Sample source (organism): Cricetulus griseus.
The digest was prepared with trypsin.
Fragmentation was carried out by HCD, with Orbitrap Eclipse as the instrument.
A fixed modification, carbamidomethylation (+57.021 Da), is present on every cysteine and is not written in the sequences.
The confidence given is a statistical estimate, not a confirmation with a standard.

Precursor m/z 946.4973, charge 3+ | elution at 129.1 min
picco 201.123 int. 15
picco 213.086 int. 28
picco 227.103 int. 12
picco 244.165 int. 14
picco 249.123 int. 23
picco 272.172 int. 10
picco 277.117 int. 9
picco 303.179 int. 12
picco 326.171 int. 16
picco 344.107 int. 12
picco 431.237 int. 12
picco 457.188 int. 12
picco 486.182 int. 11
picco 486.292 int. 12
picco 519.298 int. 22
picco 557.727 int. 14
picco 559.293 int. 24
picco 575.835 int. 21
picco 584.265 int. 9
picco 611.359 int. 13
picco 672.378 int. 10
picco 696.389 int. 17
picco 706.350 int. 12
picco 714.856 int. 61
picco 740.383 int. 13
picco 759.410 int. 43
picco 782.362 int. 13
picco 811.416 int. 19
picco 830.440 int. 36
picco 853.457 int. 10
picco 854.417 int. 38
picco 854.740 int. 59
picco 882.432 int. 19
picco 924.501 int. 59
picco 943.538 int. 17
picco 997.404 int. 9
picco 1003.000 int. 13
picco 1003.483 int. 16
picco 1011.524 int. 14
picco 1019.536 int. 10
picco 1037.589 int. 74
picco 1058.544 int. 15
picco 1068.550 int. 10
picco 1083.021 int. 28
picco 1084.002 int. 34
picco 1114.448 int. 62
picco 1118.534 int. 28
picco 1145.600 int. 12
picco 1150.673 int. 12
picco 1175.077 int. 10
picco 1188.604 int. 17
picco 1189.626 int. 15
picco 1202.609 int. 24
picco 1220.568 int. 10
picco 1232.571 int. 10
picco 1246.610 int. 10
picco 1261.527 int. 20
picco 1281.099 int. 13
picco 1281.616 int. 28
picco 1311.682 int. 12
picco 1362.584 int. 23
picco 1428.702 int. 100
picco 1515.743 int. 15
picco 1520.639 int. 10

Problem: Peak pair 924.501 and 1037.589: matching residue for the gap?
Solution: Between the peaks lies a gap of 113.088, matching leucine or isoleucine (L/I), for which the residue mass is 113.084.

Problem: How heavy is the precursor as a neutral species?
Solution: 2836.470 Da, calculated as (m/z − 1.00728) × 3.

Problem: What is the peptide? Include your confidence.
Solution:
#1 LPLTDAELALIATSPEGSDLASLQQQR | 99%

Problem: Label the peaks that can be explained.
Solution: 201.123 = int SL, 227.103 = int PE, 303.179 = y2, 431.237 = y3, 486.182 = int PEGSD, 559.293 = y4, 672.378 = y5, 706.350 = y13-NH3^2, 714.856 = y13^2, 740.383 = b7, 759.410 = y6, 830.440 = y7, 853.457 = b8, 924.501 = b9, 943.538 = y8, 1037.589 = b10, 1058.544 = y9, 1145.600 = y10, 1150.673 = b11, 1202.609 = y11, 1428.702 = y13, 1515.743 = y14

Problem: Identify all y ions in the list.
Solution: y2, y3, y4, y5, y6, y7, y8, y9, y10, y11, y13 and y14.

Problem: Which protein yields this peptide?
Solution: Perilipin (H671_5g15172, A0A061I1Y6), residues 234 to 260 (shared; other genes: 2).